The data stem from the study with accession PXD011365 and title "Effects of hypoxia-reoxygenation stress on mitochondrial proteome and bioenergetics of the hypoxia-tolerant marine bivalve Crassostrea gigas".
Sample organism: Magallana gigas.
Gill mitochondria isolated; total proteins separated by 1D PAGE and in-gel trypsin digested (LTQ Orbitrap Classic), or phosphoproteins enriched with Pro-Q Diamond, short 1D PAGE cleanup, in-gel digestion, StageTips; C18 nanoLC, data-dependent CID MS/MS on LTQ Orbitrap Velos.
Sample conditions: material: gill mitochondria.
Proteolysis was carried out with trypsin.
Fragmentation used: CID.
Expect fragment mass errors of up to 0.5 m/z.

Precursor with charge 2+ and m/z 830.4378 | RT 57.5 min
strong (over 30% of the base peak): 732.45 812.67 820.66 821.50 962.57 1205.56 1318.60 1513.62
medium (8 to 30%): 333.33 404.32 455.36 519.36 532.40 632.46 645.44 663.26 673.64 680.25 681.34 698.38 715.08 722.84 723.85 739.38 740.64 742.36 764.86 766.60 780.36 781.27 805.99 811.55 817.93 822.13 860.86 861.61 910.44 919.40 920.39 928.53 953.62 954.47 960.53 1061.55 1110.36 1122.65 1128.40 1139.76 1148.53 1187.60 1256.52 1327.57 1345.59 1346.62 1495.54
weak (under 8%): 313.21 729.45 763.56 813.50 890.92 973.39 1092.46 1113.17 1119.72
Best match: VNQIGSVTESIQAWK
Reliability: almost certain
Theoretical neutral mass: 1658.8628 Da
Error: -1.0 ppm
Cleavages seen: 13 of 14
Source protein: Enolase (A0A8W8KBH8)
Position in protein: 345-359
Taxon: Magallana gigas
Order taken from the database: V1-N2
Peak identities:
ion	m/z
y2	333.33
y3	404.32
b4	455.36
y4	532.40
y5	645.44
b7-H2O	680.25
b7-NH3	681.34
b7	698.38
y13 2+	723.85
y6	732.45
b8-H2O or y14 2+	781.27
y7	861.61
b9-H2O	910.44
b9	928.53
y8	962.57
y9	1061.55
b11	1128.40
y10	1148.53
y11-H2O	1187.60
y11	1205.56
b12	1256.52
y12	1318.60
b13	1327.57
b14	1513.62